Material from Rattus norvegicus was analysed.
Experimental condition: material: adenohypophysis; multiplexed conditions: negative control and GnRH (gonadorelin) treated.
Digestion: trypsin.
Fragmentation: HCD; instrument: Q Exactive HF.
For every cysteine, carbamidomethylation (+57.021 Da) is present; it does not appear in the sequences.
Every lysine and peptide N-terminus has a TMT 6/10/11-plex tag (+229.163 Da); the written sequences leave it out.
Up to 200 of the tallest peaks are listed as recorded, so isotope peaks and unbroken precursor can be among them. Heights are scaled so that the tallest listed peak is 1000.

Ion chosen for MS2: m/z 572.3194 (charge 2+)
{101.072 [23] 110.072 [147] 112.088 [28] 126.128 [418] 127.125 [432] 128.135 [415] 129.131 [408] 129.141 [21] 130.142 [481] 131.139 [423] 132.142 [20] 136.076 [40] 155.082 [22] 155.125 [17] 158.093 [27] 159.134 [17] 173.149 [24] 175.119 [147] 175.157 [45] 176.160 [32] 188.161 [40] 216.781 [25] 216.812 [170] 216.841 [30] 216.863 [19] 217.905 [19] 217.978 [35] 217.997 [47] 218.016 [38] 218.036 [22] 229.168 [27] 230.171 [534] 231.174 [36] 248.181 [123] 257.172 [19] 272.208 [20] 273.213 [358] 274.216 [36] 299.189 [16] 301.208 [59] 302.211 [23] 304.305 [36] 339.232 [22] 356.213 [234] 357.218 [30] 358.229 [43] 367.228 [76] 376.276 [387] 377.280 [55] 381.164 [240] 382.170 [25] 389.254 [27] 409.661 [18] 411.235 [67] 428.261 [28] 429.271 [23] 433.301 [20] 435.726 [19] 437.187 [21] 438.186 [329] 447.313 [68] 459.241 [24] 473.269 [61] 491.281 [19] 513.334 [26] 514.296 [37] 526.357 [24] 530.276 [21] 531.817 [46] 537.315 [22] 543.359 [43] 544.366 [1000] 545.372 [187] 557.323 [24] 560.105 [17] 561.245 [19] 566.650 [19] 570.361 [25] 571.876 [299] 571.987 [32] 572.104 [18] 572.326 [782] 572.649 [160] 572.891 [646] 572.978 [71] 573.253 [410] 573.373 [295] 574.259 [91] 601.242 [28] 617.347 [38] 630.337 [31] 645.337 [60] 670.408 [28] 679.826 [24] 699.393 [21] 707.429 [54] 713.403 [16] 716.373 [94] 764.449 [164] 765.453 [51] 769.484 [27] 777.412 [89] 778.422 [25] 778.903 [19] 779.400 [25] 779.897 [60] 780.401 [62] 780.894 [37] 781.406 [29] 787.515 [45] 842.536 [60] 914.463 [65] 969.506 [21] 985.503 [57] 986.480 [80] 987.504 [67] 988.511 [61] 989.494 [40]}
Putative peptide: HFMAPGVR
Probability correct: 0.90
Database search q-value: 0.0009
Interpreted peaks: 175.12 is y1; 428.26 is y4; 630.34 is y6; 777.41 is y7; 367.23 is b1; 514.30 is b2; 645.34 is b3; 716.37 is b4; 435.73 is b6 2+; 969.51 is b7; 158.09 is y1-NH3; 411.24 is y4-NH3; 339.23 is a1; 617.35 is a3; 110.07 is immonium H; 112.09 is immonium R-NH3; 230.17 is whole tag; 126.13 is reporter ion; 127.13 is reporter ion; 128.14 is reporter ion; 129.13 is reporter ion; 129.14 is reporter ion; 130.14 is reporter ion; 131.14 is reporter ion; 132.14 is reporter ion iso1; 231.17 is whole tag iso1; 778.42 is y7 iso1